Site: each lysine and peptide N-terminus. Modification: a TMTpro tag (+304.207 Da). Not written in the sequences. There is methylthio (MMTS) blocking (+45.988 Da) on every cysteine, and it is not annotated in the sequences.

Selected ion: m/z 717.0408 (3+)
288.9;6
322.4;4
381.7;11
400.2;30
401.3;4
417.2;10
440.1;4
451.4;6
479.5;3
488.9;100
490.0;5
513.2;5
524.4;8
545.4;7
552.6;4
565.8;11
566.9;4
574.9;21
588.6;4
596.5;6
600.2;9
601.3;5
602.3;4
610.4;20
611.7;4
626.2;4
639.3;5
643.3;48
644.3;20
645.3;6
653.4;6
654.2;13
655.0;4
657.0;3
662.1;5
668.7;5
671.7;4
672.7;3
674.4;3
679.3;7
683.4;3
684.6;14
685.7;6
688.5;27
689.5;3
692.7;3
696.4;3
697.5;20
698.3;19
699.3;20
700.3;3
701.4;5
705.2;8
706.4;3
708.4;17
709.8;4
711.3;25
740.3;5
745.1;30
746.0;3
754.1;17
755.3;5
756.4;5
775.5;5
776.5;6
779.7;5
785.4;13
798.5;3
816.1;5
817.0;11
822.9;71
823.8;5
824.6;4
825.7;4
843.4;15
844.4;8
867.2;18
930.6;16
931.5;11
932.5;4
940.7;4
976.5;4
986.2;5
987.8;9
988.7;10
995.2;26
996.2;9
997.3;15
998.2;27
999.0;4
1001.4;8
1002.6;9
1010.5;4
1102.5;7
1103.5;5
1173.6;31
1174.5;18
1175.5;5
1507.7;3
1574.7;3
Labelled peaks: y3 at 417.2, y5 at 643.3, y7 at 843.4, y8 at 930.6, y9 at 1001.4, y10 at 1102.5, y11 at 1173.6, b4++ at 381.7, b6 at 976.5, b6++ at 488.9, b8++ at 574.9, b9++ at 610.4, b10++ at 654.2, b11++ at 697.5, b12++ at 754.1, b14++ at 867.2, b16++ at 987.8, y3-NH3 at 400.2, b8-H2O++ at 565.8, b11-H2O++ at 688.5, b12-H2O++ at 745.1, parent-H2O+++ at 711.3, y3-NH3 isotope at 401.3, y5 isotope at 644.3, y7 isotope at 844.4, y8 isotope at 931.5, y10 isotope at 1103.5, y11 isotope at 1174.5
Peptide call: RDGEVDATASSIPELER [99%]
Modified residues: only the fixed ones; Molecular formula: C83[13C]7H150N24[15N]2O34; Monoisotopic mass: 2148.0983 Da; Precursor mass error: +1.0 ppm; Bond coverage: 10 of 16; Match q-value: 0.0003; Protein's organism: Homo sapiens; Residues the ladder does not order: R1-E4, V5-D6, P13-E14, L15-E16

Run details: Source species: Homo sapiens. Streptavidin pull-down of biotinylated proteins, on-bead LysC/trypsin digestion, TMTpro 16-plex labelling, high-pH reversed-phase fractionation into 5 fractions; nanoLC C18 on Orbitrap Fusion Lumos, SPS-MS3 reporter quantitation. Sample conditions: strain: neuroblastoma cell line expressing inducible ALK-BirA*; material: cells; extract: streptavidin pull-down of biotinylated proteins. Digest: trypsin. Acquisition: CID on Orbitrap Fusion Lumos. Fragment masses are of low resolution, good to about 0.5 m/z.